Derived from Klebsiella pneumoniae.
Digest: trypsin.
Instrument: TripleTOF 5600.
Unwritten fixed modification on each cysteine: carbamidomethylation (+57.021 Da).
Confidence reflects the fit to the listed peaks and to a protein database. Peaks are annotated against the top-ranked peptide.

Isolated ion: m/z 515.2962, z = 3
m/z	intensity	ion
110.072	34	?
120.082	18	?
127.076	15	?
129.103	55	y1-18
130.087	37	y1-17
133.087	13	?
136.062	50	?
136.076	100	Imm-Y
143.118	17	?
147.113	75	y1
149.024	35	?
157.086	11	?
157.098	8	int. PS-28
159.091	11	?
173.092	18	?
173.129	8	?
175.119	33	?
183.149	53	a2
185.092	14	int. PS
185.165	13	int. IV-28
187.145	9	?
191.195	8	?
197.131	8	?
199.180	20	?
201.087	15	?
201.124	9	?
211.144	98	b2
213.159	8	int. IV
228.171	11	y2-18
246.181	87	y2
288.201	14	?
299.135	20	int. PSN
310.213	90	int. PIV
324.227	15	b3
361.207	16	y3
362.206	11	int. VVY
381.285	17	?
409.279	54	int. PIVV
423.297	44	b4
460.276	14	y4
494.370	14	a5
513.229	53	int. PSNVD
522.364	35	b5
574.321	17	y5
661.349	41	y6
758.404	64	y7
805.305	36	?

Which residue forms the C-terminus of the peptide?
That is lysine (K).

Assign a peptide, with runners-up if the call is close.
  LPIVVYTPSNVDVK (0.99)

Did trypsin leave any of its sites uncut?
No missed cleavages.

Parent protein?
Ecotin (eco, A0A927DCT2), residues 137 to 150 (not unique: other genes encoding it, 1).